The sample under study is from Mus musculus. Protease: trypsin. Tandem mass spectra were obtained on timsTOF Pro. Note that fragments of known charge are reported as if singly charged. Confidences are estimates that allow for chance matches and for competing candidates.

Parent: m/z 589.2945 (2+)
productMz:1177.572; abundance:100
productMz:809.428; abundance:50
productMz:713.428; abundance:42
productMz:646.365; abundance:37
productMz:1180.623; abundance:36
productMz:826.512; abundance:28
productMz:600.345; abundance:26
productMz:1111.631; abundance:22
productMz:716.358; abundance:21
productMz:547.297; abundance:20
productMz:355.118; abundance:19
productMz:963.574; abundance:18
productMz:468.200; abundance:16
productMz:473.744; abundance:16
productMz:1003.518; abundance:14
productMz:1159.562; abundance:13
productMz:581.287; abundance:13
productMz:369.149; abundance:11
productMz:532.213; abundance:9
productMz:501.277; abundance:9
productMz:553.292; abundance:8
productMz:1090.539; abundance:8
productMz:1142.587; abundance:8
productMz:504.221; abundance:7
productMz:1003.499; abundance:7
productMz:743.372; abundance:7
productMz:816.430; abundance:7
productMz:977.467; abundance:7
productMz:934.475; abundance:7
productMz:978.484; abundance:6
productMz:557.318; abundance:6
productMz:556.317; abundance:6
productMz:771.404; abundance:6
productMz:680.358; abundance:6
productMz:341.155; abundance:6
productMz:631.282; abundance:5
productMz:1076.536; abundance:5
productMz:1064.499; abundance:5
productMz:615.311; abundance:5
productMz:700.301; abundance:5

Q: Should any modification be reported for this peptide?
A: No.

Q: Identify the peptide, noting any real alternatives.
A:
  SSGHYVSWVR | almost certain, 99%

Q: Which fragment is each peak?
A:
- a4, 341.155
- b4, 369.149
- y7++, 473.744
- a5, 504.221
- b5, 532.213
- y4, 547.297
- b6, 631.282
- y5, 646.365
- b7-H2O, 700.301
- y6, 809.428
- y9, 1090.539
- precursor, 1177.572

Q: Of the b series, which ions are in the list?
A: b4, b5 and b6.

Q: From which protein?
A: Ubiquitin carboxyl-terminal hydrolase 14 (Usp14, Q9JMA1), residues 431 to 440.